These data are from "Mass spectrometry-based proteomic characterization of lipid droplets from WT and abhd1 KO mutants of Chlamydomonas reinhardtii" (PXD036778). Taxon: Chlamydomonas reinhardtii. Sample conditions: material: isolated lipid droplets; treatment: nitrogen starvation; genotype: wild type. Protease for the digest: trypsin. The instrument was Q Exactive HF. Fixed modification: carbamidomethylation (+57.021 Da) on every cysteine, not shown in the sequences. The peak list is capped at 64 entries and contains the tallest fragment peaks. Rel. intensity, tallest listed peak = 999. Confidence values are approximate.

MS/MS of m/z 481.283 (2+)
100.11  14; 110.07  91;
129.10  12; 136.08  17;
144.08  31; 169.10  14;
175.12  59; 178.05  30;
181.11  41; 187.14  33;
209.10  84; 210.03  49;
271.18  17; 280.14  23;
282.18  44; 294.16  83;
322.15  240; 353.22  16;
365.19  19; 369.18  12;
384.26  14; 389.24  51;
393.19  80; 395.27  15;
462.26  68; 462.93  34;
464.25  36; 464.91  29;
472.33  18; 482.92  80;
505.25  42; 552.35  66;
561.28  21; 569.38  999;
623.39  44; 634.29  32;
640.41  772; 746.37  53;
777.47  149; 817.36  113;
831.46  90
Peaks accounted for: 175.12 -> y(1), 569.38 -> y(5), 640.41 -> y(6), 777.47 -> y(7), 389.24 -> y(7)++, 322.15 -> b(3), 393.19 -> b(4), 561.28 -> b(6), 271.18 -> y(2)-NH3, 384.26 -> y(3)-NH3, 552.35 -> y(5)-NH3, 623.39 -> y(6)-NH3, 294.16 -> a(3), 365.19 -> a(4), 169.10 -> int(AP), 181.11 -> int(AH-CO), 209.10 -> int(AH), 280.14 -> int(AHA), 282.18 -> int(PAL), 353.22 -> int(APAL), 395.27 -> int(PALL), 110.07 -> immonium H
Candidates:
* (ac)-AAHAPALLR: confident
Modified residues: acetylation on the N-terminus
Elemental formula: C43H72N14O11
Calculated monoisotopic mass: 960.5505 Da
Share of listed intensity explained: 79%
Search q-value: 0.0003
Species: Chlamydomonas reinhardtii